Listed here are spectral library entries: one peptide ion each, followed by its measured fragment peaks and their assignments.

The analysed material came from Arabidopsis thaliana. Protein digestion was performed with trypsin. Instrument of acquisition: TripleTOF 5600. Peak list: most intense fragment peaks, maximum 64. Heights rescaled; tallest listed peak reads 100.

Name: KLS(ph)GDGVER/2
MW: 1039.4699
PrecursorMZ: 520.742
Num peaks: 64
101.111 3
112.050 4
112.085 5 immonium R-NH3
116.072 3
127.051 3
129.101 25 internal GV-CO
136.075 3
157.096 3 internal GV
158.092 4 y1-NH3
173.057 3
175.118 17 y1
197.166 6
222.121 3
224.178 5 b2-H2O
225.159 13 b2-NH3
226.115 5
242.076 4
242.189 12 b2
248.180 3
252.095 4
269.123 14
276.167 4
281.195 5
283.135 3
287.134 7 y2-NH3
293.195 5
294.182 5
299.100 8
304.161 4 y2
311.208 8 b3-H3PO4
327.089 6
365.151 4
398.163 6
426.169 3
443.225 5 y4-NH3
460.253 77 y4
462.748 10
463.243 15
471.754 95 precursor-H3PO4²⁺
480.763 4
483.257 7 b5-H3PO4
511.732 3 precursor-H2O²⁺
512.232 7 precursor-NH3²⁺
540.257 3
558.258 4 y5-NH3
575.283 5 y5
581.225 6 b5
632.297 44 y6
633.291 3
640.290 3
683.304 7
701.321 100 y7-H3PO4
719.336 13
729.319 18
737.317 3 b7
767.377 13
796.386 4
797.378 5
799.293 11 y7
811.744 2
814.399 69 y8-H3PO4
824.386 6
832.428 7
842.395 9
ID confidence: very strong

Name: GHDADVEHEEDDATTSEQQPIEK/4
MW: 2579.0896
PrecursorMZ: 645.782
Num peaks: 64
110.071 30 immonium H
112.050 22
129.102 10 y1-H2O
147.115 11 y1
152.052 17
167.090 17 a2
195.088 21 b2
234.146 10
239.113 19 internal EH-CO
240.102 17
241.112 10
258.143 24 y2-H2O
267.109 10 internal EH
276.153 20 y2
292.107 10 b3-H2O
302.096 10 internal DAD
310.113 21 b3
314.107 7
340.185 18 internal PIE
389.244 13 y3
431.176 11 b8²⁺
461.133 10
468.279 8 y4-H2O
486.294 100 y4
496.180 14 b5
535.548 13
595.247 14 b6
596.339 22 y5-H2O
597.319 24 y5-NH3
614.367 13
637.035 11
724.290 34 b7
725.382 30 y6-NH3
742.411 48 y6
752.283 27 b14-H2O²⁺
761.286 23 b14²⁺
793.805 10
802.821 10 b15-H2O²⁺
803.302 13
811.806 13 b15²⁺
855.321 13 b16²⁺
871.464 27 y7
919.859 8 b17²⁺
925.344 11
925.954 6
958.491 46 y8
983.878 8 b18²⁺
990.368 7
1040.400 15
1047.900 13 b19²⁺
1049.484 4
1059.532 14 y9
1111.427 6
1119.444 6 b10
1155.385 9
1156.411 4
1226.487 7
1290.545 18 precursor²⁺
1309.432 6
1349.489 27 b12
1360.706 3
1393.542 3
1420.521 38 b13
1933.849 22
ID confidence: very strong